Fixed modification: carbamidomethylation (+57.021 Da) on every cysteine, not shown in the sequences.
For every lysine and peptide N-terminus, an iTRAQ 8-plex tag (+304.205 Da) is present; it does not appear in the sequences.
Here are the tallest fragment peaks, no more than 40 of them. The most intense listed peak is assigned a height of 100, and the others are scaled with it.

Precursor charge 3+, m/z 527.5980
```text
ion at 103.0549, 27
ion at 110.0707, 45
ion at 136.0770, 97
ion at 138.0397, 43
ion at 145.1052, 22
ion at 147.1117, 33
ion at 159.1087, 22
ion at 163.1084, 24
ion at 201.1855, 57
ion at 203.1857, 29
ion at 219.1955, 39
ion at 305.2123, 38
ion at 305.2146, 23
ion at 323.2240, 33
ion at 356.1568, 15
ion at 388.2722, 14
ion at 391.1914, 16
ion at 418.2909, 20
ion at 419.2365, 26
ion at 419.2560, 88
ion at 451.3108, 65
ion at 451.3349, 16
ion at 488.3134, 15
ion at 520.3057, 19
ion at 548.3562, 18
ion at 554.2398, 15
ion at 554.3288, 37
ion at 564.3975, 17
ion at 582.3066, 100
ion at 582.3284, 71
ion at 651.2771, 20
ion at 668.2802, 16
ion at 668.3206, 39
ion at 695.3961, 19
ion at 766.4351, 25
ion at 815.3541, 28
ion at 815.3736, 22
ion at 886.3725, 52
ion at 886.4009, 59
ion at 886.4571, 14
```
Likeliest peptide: NYIAFNYSER - 95%
Formula: C65[13C]7H105N18[15N]O21
Error: -13.6 ppm
Share of listed intensity explained: 36%
Bonds covered: 5 of 9
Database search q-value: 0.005
Stretches of unproven order: F5-Y7, S8-R10
Fragment ions: 136.0770 Imm-Y, 305.2123 cleaved tag, 391.1914 y_3, 419.2560 b_1, 554.3288 a_2, 582.3284 b_2, 651.2771 y_5-NH3, 695.3961 b_3, 766.4351 b_4, 815.3736 y_6, 886.4009 y_7

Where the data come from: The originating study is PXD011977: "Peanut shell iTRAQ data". Origin (species): Arachis hypogaea. Recorded for this sample: run type: fraction series; material: shell; extract: high-pH reversed-phase peptide fraction; itraq channels: mixed treatment conditions. Proteins were subjected to digestion with trypsin. Acquisition was done on TripleTOF 5600.